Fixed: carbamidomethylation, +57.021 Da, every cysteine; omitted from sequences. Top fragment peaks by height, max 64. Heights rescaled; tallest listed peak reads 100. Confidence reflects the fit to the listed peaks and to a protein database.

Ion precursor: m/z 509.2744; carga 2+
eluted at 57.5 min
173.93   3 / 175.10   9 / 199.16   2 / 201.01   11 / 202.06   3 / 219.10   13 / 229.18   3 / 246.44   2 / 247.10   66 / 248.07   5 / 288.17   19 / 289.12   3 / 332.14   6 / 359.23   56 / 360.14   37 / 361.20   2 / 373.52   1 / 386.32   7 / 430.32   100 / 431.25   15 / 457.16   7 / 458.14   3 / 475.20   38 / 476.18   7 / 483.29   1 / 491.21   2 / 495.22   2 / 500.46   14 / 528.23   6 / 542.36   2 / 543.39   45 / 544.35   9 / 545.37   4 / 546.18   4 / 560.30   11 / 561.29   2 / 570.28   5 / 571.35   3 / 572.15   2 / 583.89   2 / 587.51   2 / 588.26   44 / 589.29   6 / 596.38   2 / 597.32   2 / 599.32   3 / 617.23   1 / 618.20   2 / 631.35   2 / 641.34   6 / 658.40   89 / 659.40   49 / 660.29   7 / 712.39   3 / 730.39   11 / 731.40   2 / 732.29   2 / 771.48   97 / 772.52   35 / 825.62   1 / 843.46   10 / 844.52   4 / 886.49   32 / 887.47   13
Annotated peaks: 175.10 (y1) | 219.10 (a2) | 229.18 (b2-H2O) | 247.10 (b2) | 288.17 (y2) | 332.14 (a3) | 359.23 (y3) | 386.32 (y7 2+) | 430.32 (y4) | 431.25 (y4 M+1) | 457.16 (b4-H2O) | 458.14 (b4-H2O M+1) | 475.20 (b4) | 476.18 (b4 M+1) | 500.46 (precursor-H2O 2+) | 543.39 (y5) | 544.35 (y5 M+1) | 560.30 (a5) | 570.28 (b5-H2O) | 588.26 (b5) | 589.29 (b5 M+1) | 631.35 (a6) | 658.40 (y6) | 712.39 (b7-H2O) | 730.39 (b7) | 731.40 (b7 M+1) | 771.48 (y7) | 772.52 (y7 M+1) | 843.46 (b8) | 844.52 (b8 M+1) | 886.49 (y8) | 887.47 (y8 M+1)
Sequence: MDIDLAALR
Probability: 99%
Chemical formula: C43H76N12O14S; Bond coverage: 8 of 8; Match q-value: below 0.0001; Protein match: Transcription termination/antitermination protein NusA (nusA, U1F928); Residues: 1-9; Precursor neutral mass: 1016.534 Da; Order not fixed by the main ion series: none

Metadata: organism=Cutibacterium granulosum DSM 20700. The peptides come from proteins digested with trypsin. Instrument = Orbitrap Fusion Lumos; fragmentation = CID. Expect fragment mass errors of up to 0.5 m/z.